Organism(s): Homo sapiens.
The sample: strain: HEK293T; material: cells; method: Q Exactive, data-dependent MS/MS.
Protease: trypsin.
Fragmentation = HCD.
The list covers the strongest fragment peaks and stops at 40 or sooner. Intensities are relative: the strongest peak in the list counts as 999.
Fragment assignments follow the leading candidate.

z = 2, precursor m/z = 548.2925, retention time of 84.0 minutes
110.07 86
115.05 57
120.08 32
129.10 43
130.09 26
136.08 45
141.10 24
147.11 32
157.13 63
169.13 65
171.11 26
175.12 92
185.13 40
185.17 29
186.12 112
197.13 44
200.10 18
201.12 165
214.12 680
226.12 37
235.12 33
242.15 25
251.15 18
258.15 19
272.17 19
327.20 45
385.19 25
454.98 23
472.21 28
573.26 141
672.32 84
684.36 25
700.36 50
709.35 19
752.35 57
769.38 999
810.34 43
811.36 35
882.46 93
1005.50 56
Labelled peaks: 175.12 y1 +R, 472.21 y3 +C[+57.0215]H, 573.26 y4 +T, 672.32 y5 +V, 769.38 y6 +P, 385.19 y6++, 882.46 y7 +L, 115.05 b1 +[+43.0058]-A, 214.12 b2 +V, 327.20 b3 +L, 752.35 y6-NH3, 186.12 a2, 169.13 int(PV-CO), 197.13 int(PV), 201.12 int(VT), 110.07 imm. H
Match: [+43.0058]-AVLPVTC[+57.0215]HR [99%]
Calculated mass: 1094.5655 Da
Precursor mass error: +4.5 ppm
Matched intensity: 78%
Bonds covered: 7 of 8
Source protein: Dedicator of cytokinesis protein 7 (DOCK7, Q96N67)
Residues whose order the peaks leave open: C7-H8